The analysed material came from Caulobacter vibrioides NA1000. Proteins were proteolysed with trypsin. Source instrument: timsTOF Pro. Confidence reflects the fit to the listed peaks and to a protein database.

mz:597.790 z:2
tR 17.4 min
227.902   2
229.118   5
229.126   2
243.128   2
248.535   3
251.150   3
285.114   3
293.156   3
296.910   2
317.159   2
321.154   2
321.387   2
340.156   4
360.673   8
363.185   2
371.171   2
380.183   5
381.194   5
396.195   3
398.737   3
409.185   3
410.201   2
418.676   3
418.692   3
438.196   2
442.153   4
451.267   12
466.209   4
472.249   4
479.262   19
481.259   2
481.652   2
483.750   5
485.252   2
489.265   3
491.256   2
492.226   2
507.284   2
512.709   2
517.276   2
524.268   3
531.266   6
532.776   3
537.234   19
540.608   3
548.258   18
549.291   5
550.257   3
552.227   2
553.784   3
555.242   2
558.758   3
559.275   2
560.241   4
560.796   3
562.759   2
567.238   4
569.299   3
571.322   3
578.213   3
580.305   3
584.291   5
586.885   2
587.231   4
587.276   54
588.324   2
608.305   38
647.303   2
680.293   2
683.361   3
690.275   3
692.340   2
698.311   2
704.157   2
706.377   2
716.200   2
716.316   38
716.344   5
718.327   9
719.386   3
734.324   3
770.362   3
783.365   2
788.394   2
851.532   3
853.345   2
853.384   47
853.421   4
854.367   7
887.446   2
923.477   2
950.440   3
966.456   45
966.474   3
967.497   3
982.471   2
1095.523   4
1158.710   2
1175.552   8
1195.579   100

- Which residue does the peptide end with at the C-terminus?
  Aspartate, written D.

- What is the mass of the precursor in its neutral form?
  Neutral mass: 1193.565 Da; formula: (m/z − 1.00728) × 2.

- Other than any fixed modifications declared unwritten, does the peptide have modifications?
  Nope.

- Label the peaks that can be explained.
  587.28 -> y5; 716.32 -> y6 +E; 853.38 -> y7 +H; 966.46 -> y8 +I; 1095.52 -> y9 +E; 548.26 -> y9 2+; 229.12 -> b2 +VE; 479.26 -> b4 +IH; 608.31 -> b5 +E; 531.27 -> b9 2+; 698.31 -> y6-H2O; 418.68 -> y7-NH3 2+; 451.27 -> a4; 580.31 -> a5; 251.15 -> int IH

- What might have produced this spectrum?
  * VEIHEPAERD - confident

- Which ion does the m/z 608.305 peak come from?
  The ion observed at m/z 608.305 is b5. It represents the first 5 residues (VEIHE), charge 1+.

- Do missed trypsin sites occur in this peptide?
  Cleavage did not occur after R9; the total is 1.